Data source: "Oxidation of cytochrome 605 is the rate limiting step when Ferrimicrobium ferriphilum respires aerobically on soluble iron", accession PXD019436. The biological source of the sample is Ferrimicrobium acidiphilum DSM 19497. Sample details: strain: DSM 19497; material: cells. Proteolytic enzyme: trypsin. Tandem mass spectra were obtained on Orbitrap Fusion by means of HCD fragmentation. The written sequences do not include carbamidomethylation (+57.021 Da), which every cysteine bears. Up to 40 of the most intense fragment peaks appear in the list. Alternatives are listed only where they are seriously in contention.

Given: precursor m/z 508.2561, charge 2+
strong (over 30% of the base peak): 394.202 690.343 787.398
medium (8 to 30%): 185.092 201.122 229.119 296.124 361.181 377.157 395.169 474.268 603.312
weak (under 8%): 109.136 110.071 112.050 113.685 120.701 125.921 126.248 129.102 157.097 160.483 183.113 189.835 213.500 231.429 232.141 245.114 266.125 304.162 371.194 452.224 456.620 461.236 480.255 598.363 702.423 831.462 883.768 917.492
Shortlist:
- LDPSEIEGR - 99%
Formula: C42H70N12O17
Mass error: -0.5 ppm
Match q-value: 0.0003
Taxon: Ferrimicrobium acidiphilum
Observed mass: 1014.498 Da
Annotated peaks: y2 (232.141), y3 (361.181), y4 (474.268), y5 (603.312), y6 (690.343), y7 (787.398), y7 2+ (394.202), b2 (229.119), a2 (201.122), int PS-CO (157.097), int PS (185.092)